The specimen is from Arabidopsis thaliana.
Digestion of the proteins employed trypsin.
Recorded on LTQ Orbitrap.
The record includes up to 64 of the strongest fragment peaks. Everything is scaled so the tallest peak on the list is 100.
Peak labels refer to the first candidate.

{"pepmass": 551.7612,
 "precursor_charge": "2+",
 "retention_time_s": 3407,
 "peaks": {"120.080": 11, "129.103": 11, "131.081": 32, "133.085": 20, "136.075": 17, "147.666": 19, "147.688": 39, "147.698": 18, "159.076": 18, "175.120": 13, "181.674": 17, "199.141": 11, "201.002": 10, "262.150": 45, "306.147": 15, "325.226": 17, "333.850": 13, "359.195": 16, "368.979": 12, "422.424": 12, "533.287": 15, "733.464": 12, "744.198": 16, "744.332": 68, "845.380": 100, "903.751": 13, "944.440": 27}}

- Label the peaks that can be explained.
  175.12 -> y1, 262.15 -> y2, 744.33 -> y6, 845.38 -> y7, 944.44 -> y8, 159.08 -> b2, 359.20 -> b4, 131.08 -> a2, 120.08 -> Imm-F, 136.08 -> Imm-Y

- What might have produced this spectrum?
  1. SAVTGYFDSR (0.99)

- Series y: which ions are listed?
  y1, y2, y6, y7 and y8.

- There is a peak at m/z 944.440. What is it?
  m/z 944.440 = y8; the last 8 residues (VTGYFDSR), charge 1+.